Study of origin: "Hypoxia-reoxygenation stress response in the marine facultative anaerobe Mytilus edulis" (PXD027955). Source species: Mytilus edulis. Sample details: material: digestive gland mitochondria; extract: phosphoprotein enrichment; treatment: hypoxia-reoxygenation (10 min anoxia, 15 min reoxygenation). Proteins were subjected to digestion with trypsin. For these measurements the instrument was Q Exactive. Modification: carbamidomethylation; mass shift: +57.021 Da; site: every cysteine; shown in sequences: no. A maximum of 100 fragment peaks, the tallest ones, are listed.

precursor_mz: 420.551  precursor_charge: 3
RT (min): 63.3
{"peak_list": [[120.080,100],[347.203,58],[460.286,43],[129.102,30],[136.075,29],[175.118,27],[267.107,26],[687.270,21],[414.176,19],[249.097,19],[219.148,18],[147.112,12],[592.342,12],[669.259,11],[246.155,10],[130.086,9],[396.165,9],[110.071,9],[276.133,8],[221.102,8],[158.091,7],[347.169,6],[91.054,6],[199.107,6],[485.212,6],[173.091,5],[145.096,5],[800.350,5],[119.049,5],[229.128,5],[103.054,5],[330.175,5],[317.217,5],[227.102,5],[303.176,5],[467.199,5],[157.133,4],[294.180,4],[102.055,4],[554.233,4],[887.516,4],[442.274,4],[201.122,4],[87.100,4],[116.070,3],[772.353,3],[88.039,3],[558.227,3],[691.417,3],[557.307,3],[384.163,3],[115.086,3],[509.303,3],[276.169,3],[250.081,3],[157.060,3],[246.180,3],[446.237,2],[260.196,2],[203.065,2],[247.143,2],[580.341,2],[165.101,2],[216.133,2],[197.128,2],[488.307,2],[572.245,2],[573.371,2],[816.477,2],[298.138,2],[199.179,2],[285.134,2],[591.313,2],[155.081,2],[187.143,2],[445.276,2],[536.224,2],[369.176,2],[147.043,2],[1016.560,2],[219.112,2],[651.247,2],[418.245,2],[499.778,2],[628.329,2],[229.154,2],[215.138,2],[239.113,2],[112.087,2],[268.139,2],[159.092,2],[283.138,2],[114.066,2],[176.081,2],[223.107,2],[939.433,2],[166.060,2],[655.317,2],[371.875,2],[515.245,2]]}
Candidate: EHFASDIITAR
ID confidence: 99%
Modifications: none
Formula: C55H86N16O18
Calculated mass: 1258.6306 Da
Explained intensity: 61%
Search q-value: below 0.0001
Protein's organism: Mytilus edulis
Neutral mass: 1258.631 Da
Order taken from the database: E1-H2
Peak annotations: 88.04 imm(D), 102.06 a1, 110.07 imm(H), 112.09 imm(R-NH3), 120.08 imm(F), 145.10 internal TA-CO, 155.08 internal TA-H2O, 158.09 y1-NH3, 165.10 y3-H2O^2, 173.09 internal TA, 175.12 y1, 187.14 internal IT-CO, 197.13 internal IT-H2O, 203.07 internal SD, 215.14 internal IT, 219.11 internal FA, 229.13 y2-NH3, 239.11 a2, 246.16 y2, 249.10 b2-H2O, 267.11 b2, 285.13 internal HF, 330.18 y3-NH3, 347.20 y3, 396.17 b3-H2O, 414.18 b3, 442.27 y4-H2O, 460.29 y4, 467.20 b4-H2O, 485.21 b4, 554.23 b5-H2O, 572.25 b5, 573.37 y5, 669.26 b6-H2O, 687.27 b6, 800.35 b7